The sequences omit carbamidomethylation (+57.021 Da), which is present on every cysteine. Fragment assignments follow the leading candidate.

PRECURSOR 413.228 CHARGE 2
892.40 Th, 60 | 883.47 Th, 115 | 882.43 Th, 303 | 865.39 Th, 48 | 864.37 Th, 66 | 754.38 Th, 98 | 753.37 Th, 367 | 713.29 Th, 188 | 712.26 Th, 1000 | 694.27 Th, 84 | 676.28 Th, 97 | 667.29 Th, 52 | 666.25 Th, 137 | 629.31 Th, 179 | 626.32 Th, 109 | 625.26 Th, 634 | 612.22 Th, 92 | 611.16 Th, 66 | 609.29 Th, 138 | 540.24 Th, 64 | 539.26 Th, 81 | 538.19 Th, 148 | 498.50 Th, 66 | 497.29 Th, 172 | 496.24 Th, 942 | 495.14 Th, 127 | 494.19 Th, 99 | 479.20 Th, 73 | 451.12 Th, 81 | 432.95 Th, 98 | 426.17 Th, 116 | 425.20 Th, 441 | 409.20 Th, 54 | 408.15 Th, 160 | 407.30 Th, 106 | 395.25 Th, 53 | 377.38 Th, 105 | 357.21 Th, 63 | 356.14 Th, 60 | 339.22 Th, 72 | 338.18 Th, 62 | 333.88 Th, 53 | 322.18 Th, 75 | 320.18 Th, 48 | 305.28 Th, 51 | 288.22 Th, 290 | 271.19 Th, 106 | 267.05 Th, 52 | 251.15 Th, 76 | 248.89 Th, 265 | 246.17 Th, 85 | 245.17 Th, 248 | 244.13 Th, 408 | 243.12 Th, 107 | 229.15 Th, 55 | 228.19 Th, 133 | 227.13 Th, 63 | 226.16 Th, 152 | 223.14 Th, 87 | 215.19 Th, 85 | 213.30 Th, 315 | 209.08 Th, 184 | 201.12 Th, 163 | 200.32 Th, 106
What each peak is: y3 +YIR = 451.12; y5 +SS = 625.26; y6 +S = 712.26; b2 +IS = 201.12; y6-H2O = 694.27; b4-H2O = 357.21; y2 or b3 = 288.22; y4 or b5 = 538.19; y5 iso1 = 626.32; y6 iso1 = 713.29
First choice: ISSSYIR, 98%
Modifications: none
Calculated mass: 824.4392 Da
Matched intensity: 27%
Cleavages seen: 3 of 6
Organism: Bacillus subtilis
Precursor neutral mass: 824.441 Da
Residues whose order the peaks leave open: Y5-R7

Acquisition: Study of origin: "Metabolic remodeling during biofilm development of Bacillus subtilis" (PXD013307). The origin of the sample is Bacillus subtilis subsp. subtilis NCIB 3610 = ATCC 6051 = DSM 10. Sample conditions: strain: NCIB 3610; material: pellicle biofilm cells; time: 32 h. The digestion used trypsin. The technique used to fragment the peptides was HCD. Fragments were measured at unit resolution, so match them within 0.5 m/z.